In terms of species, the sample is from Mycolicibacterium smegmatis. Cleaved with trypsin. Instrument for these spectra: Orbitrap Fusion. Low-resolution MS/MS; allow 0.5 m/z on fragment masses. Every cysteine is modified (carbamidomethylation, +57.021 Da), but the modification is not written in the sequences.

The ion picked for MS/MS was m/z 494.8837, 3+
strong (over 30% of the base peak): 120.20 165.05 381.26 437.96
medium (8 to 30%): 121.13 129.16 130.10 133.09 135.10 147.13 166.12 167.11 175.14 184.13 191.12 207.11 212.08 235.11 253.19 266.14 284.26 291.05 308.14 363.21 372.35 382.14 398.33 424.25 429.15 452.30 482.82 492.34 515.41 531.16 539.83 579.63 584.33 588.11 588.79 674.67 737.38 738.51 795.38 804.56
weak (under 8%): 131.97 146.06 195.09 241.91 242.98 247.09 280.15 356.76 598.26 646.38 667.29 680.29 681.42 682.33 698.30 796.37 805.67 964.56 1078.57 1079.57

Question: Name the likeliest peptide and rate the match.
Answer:
1. FCPNCGTHQPHK (0.99)

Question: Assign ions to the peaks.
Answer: {"381.26": "y3+", "120.20": "imm. F", "129.16": "y1-H2O+", "191.12": "y3++", "308.14": "b2+", "482.82": "y8++", "539.83": "y9++", "284.26": "y2+", "492.34": "y4-NH3+", "266.14": "y2-H2O+", "363.21": "y3-H2O+", "804.56": "y7+", "382.14": "y3+ M+1", "147.13": "y1+", "280.15": "a2+", "646.38": "y5+", "805.67": "y7+ M+1", "964.56": "y8+", "1078.57": "y9+"}

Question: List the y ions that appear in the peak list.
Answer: y1, y2, y3, y5, y7, y8 and y9.

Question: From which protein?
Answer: Large ribosomal subunit protein bL33A (rpmG1, A0QS39), residues 41 to 52.